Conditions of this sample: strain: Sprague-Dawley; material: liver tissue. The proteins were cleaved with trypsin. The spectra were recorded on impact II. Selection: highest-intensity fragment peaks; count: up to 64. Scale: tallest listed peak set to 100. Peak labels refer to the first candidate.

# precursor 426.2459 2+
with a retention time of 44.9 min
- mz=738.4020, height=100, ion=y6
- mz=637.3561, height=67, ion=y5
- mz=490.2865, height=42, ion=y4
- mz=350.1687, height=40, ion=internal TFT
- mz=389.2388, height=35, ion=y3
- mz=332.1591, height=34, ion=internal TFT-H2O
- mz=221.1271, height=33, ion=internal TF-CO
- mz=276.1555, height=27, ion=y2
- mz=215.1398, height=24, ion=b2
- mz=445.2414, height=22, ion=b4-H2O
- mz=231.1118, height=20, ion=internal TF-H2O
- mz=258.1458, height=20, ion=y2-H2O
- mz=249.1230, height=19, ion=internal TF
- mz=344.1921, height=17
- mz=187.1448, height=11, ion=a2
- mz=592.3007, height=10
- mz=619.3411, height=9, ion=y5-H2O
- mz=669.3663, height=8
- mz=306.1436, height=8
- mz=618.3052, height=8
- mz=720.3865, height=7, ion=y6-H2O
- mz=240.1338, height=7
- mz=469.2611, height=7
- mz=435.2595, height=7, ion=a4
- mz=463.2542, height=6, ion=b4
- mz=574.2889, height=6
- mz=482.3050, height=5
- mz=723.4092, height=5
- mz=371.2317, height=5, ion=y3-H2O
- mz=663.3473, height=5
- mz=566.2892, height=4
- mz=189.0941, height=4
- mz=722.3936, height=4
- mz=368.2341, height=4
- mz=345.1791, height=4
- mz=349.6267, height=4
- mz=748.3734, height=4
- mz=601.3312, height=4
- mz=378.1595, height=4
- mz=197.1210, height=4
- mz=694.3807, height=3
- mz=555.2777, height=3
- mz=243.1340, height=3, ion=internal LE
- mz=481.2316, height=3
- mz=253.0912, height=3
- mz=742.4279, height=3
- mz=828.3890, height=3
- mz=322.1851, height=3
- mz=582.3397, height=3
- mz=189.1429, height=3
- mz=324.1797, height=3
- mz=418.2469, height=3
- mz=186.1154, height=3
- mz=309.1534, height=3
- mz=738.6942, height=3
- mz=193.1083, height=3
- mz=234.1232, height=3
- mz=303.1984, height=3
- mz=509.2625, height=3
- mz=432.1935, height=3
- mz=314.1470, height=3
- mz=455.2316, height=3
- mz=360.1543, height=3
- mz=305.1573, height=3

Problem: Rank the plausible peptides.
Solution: ITFTLEK (prob. 99%)

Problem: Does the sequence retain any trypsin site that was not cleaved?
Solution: No, none.

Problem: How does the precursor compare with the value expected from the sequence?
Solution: Theoretical m/z 426.2473; mass error -3.3 ppm.